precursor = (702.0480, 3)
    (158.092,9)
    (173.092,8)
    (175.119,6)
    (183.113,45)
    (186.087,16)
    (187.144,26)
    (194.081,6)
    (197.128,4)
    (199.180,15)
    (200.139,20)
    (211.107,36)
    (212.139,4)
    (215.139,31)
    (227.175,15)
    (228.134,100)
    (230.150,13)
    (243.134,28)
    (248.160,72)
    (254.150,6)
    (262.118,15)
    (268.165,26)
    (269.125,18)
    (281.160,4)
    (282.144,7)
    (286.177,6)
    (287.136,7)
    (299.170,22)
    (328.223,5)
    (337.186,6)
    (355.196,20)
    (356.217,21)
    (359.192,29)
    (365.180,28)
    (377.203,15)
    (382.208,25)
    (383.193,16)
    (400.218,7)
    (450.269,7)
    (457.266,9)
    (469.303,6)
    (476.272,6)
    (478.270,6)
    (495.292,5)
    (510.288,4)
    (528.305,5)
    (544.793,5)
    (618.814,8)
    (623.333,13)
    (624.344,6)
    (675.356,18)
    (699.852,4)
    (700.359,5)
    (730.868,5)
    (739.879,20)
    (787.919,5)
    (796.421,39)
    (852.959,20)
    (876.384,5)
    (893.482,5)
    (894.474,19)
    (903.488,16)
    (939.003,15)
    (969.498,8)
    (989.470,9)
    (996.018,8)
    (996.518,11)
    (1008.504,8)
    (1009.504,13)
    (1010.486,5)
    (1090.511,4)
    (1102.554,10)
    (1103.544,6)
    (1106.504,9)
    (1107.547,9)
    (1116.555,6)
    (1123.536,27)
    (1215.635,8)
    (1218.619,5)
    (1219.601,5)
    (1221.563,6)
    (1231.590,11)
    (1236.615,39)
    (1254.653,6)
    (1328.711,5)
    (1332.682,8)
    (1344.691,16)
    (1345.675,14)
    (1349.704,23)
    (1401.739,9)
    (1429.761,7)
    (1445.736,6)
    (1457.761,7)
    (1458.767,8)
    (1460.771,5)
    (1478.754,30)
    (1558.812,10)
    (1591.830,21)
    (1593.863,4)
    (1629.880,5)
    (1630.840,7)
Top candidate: LNATILEILNDRDFVETK, probability 0.99
Mods: none
Precursor error: +0.5 ppm
Share of listed intensity explained: 72%
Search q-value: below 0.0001
Protein: Extra-cytoplasmic solute receptor (bug, Q1LFD5)
Organism: Cupriavidus metallidurans
Order taken from the database: R12-D13, T17-K18
Ions assigned: int(NA-CO) 158.092, int(AT) 173.092, int(NA) 186.087, int(TI-CO) 187.144, int(TI-H2O) 197.128, int(IL-CO) 199.180, a2 200.139, b2-NH3 211.107, int(TI) 215.139, int(IL) 227.175, b2 228.134, y2-H2O 230.150, int(LE) 243.134, y2 248.160, int(ATI-H2O) 268.165, int(NAT-H2O) 269.125, b3-H2O 281.160, b3-NH3 282.144, int(ATI) 286.177, int(NAT) 287.136, b3 299.170, int(TIL) 328.223, int(ILE) 356.217, y3-H2O 359.192, y3 377.203, b4-H2O 382.208, b4-NH3 383.193, b4 400.218, int(TILE) 457.266, int(ILEI) 469.303, y4 476.272, b5-H2O 495.292, y10 2+ 618.814, y5 623.333, y11 2+ 675.356, y12-H2O 2+ 730.868, y12 2+ 739.879, y13 2+ 796.421, y14 2+ 852.959, y7 894.474, y15 2+ 903.488, y16 2+ 939.003, y17 2+ 996.018, y17 2+ M+1 996.518, y8 1009.504, y9-NH3 1106.504, y9 1123.536, y10-H2O 1218.619, y10-NH3 1219.601, y10 1236.615, y11-NH3 1332.682, y11 1349.704, y12 1478.754, y13 1591.830

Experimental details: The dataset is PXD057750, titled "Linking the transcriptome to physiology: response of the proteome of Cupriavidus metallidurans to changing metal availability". Sample organism: Cupriavidus metallidurans CH34. The sample: medium: Tris-buffered mineral salt medium with sodium gluconate. Proteolysis was carried out with trypsin. The fragmentation method was HCD, and the measurements were made on Orbitrap Exploris 480.